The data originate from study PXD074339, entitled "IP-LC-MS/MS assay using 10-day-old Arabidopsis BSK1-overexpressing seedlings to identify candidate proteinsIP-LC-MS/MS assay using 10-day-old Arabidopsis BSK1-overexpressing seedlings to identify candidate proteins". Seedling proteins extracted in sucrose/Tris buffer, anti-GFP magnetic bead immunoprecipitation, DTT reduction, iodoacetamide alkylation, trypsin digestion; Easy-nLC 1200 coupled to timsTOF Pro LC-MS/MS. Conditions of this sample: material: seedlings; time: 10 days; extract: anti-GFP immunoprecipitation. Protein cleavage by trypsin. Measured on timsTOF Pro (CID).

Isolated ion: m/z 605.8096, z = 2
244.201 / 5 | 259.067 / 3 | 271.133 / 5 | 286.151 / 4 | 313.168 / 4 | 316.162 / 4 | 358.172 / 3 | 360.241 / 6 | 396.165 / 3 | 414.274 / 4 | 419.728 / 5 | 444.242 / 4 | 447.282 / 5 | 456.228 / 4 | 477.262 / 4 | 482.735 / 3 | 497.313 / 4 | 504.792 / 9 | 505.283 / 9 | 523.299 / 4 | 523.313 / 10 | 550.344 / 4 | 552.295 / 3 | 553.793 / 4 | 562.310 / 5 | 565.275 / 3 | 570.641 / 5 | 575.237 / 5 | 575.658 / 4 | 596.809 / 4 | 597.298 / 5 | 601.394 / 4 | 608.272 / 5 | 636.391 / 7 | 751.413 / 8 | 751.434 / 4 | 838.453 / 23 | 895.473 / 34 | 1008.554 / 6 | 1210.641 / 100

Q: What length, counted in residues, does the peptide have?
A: Its length is 11 residues.

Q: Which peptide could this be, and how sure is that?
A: {"SDLGSDLYGKR": 0.99}

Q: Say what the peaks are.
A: 360.24: y3, 419.73: y7^2+, 504.79: y9^2+, 523.30: y4, 553.79: y10-17^2+, 575.24: b6, 596.81: p-18^2+, 597.30: p-17^2+, 636.39: y5, 751.41: y6, 838.45: y7, 895.47: y8, 1008.55: y9